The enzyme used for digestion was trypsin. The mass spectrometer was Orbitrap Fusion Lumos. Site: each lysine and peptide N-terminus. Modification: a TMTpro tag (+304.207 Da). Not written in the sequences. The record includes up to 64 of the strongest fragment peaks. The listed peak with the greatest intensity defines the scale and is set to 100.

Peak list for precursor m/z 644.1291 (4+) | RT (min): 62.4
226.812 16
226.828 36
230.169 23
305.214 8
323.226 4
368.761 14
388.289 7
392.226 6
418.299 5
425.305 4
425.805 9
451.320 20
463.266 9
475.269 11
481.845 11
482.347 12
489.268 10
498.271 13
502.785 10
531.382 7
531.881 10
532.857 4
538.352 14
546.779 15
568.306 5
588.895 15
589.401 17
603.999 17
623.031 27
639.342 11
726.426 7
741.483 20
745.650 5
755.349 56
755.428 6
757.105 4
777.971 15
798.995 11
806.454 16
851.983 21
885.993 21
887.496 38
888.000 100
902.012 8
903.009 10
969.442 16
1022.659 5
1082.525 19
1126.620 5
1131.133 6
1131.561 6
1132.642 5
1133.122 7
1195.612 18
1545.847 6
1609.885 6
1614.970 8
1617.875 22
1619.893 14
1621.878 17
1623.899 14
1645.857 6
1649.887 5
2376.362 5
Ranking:
* LGGGHGGHN[+0.9840]GLKDIISK | 90%
Error: -1.3 ppm
Explained intensity: 16%
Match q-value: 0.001
Observed mass: 2572.487 Da
Residues whose order the peaks leave open: G2-H5, G7-H8, G10-D13
Interpreted peaks: 451.32 is y1; 741.48 is y8(2+); 604.00 is b13(3+); 546.78 is b9(2+); 538.35 is y2; 799.00 is y9(2+); 489.27 is b8(2+); 305.21 is cleaved tag; 726.43 is b5; 392.23 is b6(2+); 1131.56 is b10-H2O; 418.30 is b1